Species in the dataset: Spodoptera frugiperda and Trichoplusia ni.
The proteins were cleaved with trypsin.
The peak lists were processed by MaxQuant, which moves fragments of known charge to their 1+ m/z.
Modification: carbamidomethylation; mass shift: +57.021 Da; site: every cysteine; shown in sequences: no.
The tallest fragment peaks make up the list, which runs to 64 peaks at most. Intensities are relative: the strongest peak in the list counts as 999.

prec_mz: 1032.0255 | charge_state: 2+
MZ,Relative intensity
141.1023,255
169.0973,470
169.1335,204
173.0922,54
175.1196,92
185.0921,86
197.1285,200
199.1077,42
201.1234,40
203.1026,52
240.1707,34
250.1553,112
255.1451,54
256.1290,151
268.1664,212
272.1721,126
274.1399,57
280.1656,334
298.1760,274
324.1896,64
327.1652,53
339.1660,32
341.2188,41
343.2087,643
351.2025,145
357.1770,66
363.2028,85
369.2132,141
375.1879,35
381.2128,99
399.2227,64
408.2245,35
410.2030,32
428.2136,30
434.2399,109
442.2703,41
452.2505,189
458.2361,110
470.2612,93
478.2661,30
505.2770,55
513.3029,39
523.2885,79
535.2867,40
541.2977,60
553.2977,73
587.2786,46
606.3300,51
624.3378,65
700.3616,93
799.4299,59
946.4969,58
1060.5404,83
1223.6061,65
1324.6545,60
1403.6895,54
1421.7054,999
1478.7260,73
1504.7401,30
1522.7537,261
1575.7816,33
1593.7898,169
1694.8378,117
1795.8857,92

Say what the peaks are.
- y1 +R, 175.1196
- y2 +P, 272.1721
- y3 +A, 343.2087
- y4 +D, 458.2361
- y5 +E, 587.2786
- y6 +L, 700.3616
- y7 +V, 799.4299
- y8 +F, 946.4969
- y9 +N, 1060.5404
- y10 +Y, 1223.6061
- y11 +T, 1324.6545
- y12 +P, 1421.7054
- y13 +T, 1522.7537
- y14 +A, 1593.7898
- y15 +T, 1694.8378
- y16 +T, 1795.8857
- b2 +AP, 169.0973
- b3 +V, 268.1664
- b4 +T, 369.2132
- b5 +T, 470.2612
- b6 +A, 541.2977
- y2-NH3, 255.1451
- y12-H2O, 1403.6895
- y13-H2O, 1504.7401
- y14-H2O, 1575.7816
- b3-H2O, 250.1553
- b4-H2O, 351.2025
- b5-H2O, 452.2505
- b6-H2O, 523.2885
- b7-H2O, 624.3378
- a2, 141.1023
- a3, 240.1707
- a4, 341.2188
- a6, 513.3029
- internal PV-CO, 169.1335
- internal TA, 173.0922
- internal TT-H2O, 185.0921
- internal PV, 197.1285
- internal TP, 199.1077
- internal VT, 201.1234
- internal TT, 203.1026
- internal TTA-H2O, 256.1290
- internal TTA, 274.1399
- internal PVT-H2O, 280.1656
- internal PVT, 298.1760
- internal TTAT, 375.1879
- internal PVTT, 399.2227

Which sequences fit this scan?
APVTTATPTYNFVLEDAPR
ID confidence: 0.99

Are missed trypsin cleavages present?
None present.